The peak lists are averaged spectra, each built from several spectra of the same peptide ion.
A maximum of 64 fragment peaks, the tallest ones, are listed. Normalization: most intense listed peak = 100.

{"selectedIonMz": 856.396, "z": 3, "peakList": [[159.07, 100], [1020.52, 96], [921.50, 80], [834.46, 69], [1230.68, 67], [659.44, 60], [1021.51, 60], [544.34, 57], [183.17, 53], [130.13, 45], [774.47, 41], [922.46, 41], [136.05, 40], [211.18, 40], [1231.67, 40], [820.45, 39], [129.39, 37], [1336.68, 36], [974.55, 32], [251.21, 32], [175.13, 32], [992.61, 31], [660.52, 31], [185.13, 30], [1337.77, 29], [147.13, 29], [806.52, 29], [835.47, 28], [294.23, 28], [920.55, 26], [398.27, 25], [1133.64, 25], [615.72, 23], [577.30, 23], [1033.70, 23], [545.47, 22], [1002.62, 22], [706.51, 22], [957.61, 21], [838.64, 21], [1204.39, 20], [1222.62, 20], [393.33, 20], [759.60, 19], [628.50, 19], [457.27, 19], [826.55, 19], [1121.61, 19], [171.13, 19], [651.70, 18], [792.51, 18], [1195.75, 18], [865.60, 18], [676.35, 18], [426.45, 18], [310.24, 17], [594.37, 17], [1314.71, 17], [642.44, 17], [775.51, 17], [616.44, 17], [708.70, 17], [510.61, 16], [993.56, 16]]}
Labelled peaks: y1 +K = 147.13; y2 +F = 294.23; y3 +Y = 457.27; y4 +S = 544.34; y5 +N[Deamidated] = 659.44; y7 +FD = 921.50; y9 +LV = 1133.64; y10 +P = 1230.68; b5 = 577.30; b6 +E = 706.51; b8 +GA = 834.46; b10 +WT = 1121.61; b11 +T = 1222.62; y1-NH3 = 130.13; y5-NH3 = 642.44; y8-H2O or b9-H2O = 1002.62; y8 or b9 = 1020.52; immonium Y = 136.05; immonium W = 159.07; y4+i = 545.47; y5+i = 660.52; b8+i = 835.47; y7+i = 922.46; y10+i = 1231.67
Possible identities:
* ERSGFEGAWTTN[Deamidated]PLVFDN[Deamidated]SYFK	0.99
Monoisotopic mass: 2566.1652 Da | Share of listed intensity explained: 50% | Bond coverage: 13 of 21

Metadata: Sample: Zea mays. Peptides were fragmented with HCD. Fragment masses are of low resolution, good to about 0.5 m/z.